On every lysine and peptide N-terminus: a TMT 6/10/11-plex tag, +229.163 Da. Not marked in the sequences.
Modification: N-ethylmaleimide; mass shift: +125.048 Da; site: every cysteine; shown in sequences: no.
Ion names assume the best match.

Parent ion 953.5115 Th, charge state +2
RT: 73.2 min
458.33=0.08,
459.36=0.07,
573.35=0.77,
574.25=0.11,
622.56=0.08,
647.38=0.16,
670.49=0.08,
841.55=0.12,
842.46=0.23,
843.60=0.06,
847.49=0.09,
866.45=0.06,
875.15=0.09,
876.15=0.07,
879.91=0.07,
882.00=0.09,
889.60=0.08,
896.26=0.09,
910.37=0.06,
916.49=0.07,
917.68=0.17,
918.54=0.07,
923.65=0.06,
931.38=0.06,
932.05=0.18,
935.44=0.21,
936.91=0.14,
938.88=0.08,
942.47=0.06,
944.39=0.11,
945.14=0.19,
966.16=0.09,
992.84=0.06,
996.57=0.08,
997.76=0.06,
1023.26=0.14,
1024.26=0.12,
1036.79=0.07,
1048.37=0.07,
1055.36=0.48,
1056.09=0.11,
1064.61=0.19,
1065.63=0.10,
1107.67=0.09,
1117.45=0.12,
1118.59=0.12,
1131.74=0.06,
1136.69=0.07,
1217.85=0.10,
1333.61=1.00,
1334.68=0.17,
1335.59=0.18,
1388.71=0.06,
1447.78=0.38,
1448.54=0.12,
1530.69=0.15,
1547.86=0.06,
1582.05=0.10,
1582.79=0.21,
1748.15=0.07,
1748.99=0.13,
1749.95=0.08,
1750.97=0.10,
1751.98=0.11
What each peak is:
622.56 y3
1064.61 y6
1333.61 y9
1547.86 y11
458.33 b2
573.35 b3
670.49 b4
842.46 b6
1530.69 b11
944.39 p-H2O(2+)
574.25 b3 iso1
843.60 b6 iso1
1065.63 y6 iso1
1334.68 y9 iso1
Putative peptide: EVDPGDWQQFVK
Est. probability: 0.99
Runners-up: none
Monoisotopic mass: 1905.0038 Da
Explained intensity: 36%
Protein: Nucleolar pre-ribosomal-associated protein 1 (Urb1, Q571H0)
Protein positions: 1421-1432
Species: Mus musculus

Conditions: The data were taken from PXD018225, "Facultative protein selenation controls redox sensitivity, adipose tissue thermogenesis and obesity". The analysed material came from Mus musculus. The proteins had been digested by trypsin. Fragmentation was carried out by CID, with LTQ Orbitrap Velos as the instrument. Fragment m/z values are accurate only to about 0.5.